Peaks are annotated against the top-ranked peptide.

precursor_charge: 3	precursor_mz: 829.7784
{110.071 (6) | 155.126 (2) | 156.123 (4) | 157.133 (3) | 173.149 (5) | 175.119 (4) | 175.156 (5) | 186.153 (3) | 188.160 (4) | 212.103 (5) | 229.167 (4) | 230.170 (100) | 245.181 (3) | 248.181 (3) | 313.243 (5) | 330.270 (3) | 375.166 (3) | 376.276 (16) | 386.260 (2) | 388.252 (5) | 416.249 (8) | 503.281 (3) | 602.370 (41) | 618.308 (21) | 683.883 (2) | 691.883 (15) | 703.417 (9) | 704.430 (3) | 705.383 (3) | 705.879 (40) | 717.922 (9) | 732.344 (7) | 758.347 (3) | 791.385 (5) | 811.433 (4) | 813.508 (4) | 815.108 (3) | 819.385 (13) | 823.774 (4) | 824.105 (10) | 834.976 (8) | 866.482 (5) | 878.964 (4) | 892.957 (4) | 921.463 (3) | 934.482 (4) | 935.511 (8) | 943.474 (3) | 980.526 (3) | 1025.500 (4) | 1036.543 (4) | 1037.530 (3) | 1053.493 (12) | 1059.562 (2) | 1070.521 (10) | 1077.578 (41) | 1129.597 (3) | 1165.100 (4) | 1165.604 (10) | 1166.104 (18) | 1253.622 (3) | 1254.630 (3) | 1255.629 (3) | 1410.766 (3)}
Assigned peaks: {"y1": 376.276, "y3": 602.370, "y4": 703.417, "y5": 866.482, "y6": 980.526, "y7": 1077.578, "y8^2": 717.922, "y10^2": 834.976, "y12^2": 935.511, "y14^2": 1036.543, "b1": 416.249, "b2": 503.281, "b3": 618.308, "b4": 732.344, "b5": 819.385, "b7": 1053.493, "b8^2": 705.879, "b10^2": 811.433, "b11^2": 892.957, "b12^2": 943.474, "y7-H2O": 1059.562, "b12-H2O^2": 934.482, "a1": 388.252, "a5": 791.385, "a7": 1025.500, "precursor-H2O^3": 823.774, "precursor-NH3^3": 824.105, "int(PN)": 212.103, "int(PNY)": 375.166, "immonium H": 110.071, "cleaved tag": 230.170}
Matches: {"[+229.1629]-WSDNSPHK[+229.1629]PNYTPEK[+229.1629]": 0.99}
Error: -1.2 ppm
Explained intensity: 73%
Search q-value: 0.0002
Order not fixed by the main ion series: P6-H7, P13-E14

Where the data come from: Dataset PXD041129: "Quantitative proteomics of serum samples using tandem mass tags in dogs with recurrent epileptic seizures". Organism(s): Canis lupus. Sample details: material: serum. The protease used was trypsin. Instrument | Q Exactive.